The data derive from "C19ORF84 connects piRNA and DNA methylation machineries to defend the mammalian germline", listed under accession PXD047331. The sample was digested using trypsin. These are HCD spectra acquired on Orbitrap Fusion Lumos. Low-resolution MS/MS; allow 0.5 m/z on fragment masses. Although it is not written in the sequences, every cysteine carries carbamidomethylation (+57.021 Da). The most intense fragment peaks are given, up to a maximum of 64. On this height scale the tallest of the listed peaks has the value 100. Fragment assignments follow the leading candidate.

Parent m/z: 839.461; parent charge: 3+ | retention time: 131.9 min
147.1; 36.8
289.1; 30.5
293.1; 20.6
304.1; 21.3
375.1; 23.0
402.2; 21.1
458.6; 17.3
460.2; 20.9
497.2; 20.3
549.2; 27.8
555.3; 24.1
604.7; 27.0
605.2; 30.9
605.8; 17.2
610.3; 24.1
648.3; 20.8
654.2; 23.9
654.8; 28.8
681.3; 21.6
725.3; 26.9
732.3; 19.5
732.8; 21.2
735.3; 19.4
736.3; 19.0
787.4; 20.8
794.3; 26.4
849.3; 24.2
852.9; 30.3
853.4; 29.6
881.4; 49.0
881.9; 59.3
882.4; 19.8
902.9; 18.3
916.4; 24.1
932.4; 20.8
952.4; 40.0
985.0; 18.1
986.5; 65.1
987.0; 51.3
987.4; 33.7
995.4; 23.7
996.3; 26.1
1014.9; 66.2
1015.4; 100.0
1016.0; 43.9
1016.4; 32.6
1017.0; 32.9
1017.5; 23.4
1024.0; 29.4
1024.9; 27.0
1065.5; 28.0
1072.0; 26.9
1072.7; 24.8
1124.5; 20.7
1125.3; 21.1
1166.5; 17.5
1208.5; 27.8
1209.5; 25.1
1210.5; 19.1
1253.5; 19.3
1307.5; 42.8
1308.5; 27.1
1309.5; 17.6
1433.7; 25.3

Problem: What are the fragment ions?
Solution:
1015.4	y21 2+
986.5	y20 2+
881.9	y18 2+
952.4	y9
852.9	y17 2+
1065.5	y10
725.3	y6
1072.0	y22 2+
794.3	b9-H2O
1433.7	y14
610.3	b14-H2O 2+
555.3	y4
654.2	y5
375.1	b4
304.1	b3
460.2	a5
932.4	b21 2+
1166.5	y11

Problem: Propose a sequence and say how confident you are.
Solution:
  VFGALGPIGPSSPGLTLGGLAVNEHR [0.99]

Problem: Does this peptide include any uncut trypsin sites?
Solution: Zero missed sites.

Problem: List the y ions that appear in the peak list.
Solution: y4, y5, y6, y9, y10, y11, y14, y17, y18, y20, y21 and y22.

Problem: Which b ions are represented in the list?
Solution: b3, b4 and b21.

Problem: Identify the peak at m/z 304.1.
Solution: m/z 304.1 corresponds to b3, i.e. the first 3 residues (VFG), charge 1+.